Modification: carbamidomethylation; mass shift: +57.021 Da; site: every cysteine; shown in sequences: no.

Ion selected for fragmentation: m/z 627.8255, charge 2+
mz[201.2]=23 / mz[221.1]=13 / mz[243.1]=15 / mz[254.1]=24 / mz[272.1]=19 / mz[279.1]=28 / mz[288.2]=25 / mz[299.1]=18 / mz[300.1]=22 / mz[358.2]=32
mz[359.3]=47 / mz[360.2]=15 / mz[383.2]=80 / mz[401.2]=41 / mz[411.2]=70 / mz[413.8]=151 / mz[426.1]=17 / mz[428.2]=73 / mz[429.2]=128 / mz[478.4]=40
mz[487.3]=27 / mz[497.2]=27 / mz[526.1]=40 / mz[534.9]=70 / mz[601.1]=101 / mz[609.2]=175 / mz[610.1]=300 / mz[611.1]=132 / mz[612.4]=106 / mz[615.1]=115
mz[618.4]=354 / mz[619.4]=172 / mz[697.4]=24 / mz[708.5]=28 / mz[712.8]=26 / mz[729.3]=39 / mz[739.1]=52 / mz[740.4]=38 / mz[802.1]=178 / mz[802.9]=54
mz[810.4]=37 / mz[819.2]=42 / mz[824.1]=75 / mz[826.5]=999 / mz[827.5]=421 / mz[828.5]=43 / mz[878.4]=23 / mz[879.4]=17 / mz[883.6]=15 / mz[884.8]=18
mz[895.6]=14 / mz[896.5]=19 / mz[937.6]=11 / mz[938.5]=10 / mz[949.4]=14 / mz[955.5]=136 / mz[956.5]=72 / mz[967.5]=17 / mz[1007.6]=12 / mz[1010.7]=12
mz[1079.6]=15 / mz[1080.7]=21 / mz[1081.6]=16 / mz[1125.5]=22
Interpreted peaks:
y2 +LR 288.2
y3 +A 359.3
y4 +Q 487.3
y5 +N 601.1
y7 +PQ 826.5
y7++ 413.8
y8 +E 955.5
y8++ 478.4
y9++ +L 534.9
b3 +AN(+0.98)L 300.1
b4 +E 429.2
b9 967.5
b10 +L 1080.7
b4-H2O 411.2
b8-H2O 878.4
b9-H2O 949.4
a4 401.2
a7 740.4
prec-H2O++ 618.4
y3 iso1 360.2
y7 iso1 827.5
y8 iso1 956.5
b10 iso1 1081.6
Best match: AN(+0.98)LEPQNQALR
ID confidence: high, 98%
Competing matches: none
Chemical formula: C52H87N17O19
Calculated mass: 1253.6364 Da
Precursor mass error: +0.0 ppm
Intensity explained: 57%
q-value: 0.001

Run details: Sample species: Arabidopsis thaliana. Digest: trypsin. Note that the instrument was LTQ Orbitrap Velos. Fragment masses are of low resolution, good to about 0.5 m/z.